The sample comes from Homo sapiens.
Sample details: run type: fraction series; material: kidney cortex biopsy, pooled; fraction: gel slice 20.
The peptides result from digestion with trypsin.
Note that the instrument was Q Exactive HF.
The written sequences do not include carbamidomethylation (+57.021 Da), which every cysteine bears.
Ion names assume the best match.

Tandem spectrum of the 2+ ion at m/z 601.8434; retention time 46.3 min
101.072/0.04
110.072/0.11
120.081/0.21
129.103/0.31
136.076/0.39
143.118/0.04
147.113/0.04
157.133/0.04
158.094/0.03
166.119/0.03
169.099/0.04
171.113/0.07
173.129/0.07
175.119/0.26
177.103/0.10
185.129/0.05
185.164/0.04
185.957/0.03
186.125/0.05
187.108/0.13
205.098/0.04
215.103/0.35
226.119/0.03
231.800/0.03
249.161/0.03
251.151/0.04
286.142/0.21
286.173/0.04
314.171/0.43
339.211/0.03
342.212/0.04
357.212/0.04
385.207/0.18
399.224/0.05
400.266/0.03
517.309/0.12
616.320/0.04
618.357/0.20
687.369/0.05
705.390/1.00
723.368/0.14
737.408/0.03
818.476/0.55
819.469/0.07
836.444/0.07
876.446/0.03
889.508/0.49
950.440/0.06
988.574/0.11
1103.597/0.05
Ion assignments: internal VA-CO at 143.118, internal AI-CO at 157.133, y1-NH3 at 158.094, internal VA at 171.113, y1 at 175.119, internal AI at 185.129, a2 at 187.108, b2 at 215.103, internal DVA at 286.142, a3 at 286.173, b3 at 314.171, y3-NH3 at 342.212, a4 at 357.212, b4 at 385.207, internal DVAI at 399.224, y5 at 517.309, y6 at 618.357, y7-H2O at 687.369, y7 at 705.390, y8 at 818.476, y9 at 889.508, y10 at 988.574, y11 at 1103.597
First choice: VDVAISTSALAR
Probability correct: 99%
Modifications: none; Monoisotopic mass: 1201.6667 Da; Precursor error: +4.6 ppm; Bond coverage: 8 of 11; Protein match: COMM domain-containing protein 5 (COMMD5, Q9GZQ3); Residues: 159-170; Precursor neutral mass: 1201.672 Da; Residues whose order the peaks leave open: S8-A11